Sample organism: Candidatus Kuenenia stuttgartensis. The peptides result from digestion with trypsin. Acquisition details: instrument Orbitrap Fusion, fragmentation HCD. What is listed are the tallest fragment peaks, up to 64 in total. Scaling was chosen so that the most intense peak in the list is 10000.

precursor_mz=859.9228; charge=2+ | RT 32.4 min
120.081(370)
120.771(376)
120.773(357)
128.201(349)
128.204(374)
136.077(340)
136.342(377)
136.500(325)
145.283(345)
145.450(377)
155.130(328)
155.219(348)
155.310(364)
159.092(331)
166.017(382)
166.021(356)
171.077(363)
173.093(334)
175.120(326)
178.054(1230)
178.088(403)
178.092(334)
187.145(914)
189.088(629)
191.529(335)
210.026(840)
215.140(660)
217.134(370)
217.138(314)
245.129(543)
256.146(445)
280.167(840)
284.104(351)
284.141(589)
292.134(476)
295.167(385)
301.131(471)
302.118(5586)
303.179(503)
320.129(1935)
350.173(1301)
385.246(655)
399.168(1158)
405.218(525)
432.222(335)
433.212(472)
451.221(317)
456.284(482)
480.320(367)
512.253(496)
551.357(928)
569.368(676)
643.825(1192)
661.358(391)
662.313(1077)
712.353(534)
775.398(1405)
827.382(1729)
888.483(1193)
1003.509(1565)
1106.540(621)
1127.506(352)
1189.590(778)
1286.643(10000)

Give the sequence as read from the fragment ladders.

The 2+ precursor at m/z 859.9228 corresponds to a neutral mass of 1717.831 Da.

The y series goes from the C-terminus, and its starting value is water plus a proton (19.018):
y1 175.120: +156.102 = R
y2 303.179: +128.059 = Q
y3 432.222: +129.043 = E
y5 662.313: +230.091 = possibly E + T, or M + V (order not shown)
y6 775.398: +113.085 = L/I
y7 888.483: +113.085 = L/I
y8 1003.509: +115.026 = D
y9 1189.590: +186.081 = W
y10 1286.643: +97.053 = P
Whole peptide (MH+) minus the last y ion: 432.20 = a gap, not read here

Here is the b series, read from the N-terminus and starting from a proton (1.007):
b2 189.088: +188.081 = possibly G + M, or S + T (order not shown)
b3 320.129: +131.041 = M
b4 433.212: +113.083 = L/I

Combined: {188.081}MLPWDLL{230.091}EQR. These steps give only the mass of each gap. Read L as L or I.

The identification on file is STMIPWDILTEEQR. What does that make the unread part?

The gap of 188.081 is ST, calculated 188.080.
The gap of 230.091 is TE, calculated 230.090.
Whole peptide: calculated 1717.835 Da, measured 1717.831.

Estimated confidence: confident
Peak annotations:
159.092 W immonium
171.077 b2-H2O
175.120 y1
187.145 int(LT-CO)
189.088 b2
215.140 int(LT)
256.146 int(PW-CO)
284.141 int(PW)
292.134 a3
302.118 b3-H2O
303.179 y2
320.129 b3
399.168 int(PWD)
405.218 a4
432.222 y3
433.212 b4
512.253 b5-H2O
643.825 y10++
662.313 y5
775.398 y6
888.483 y7
1003.509 y8
1189.590 y9
1286.643 y10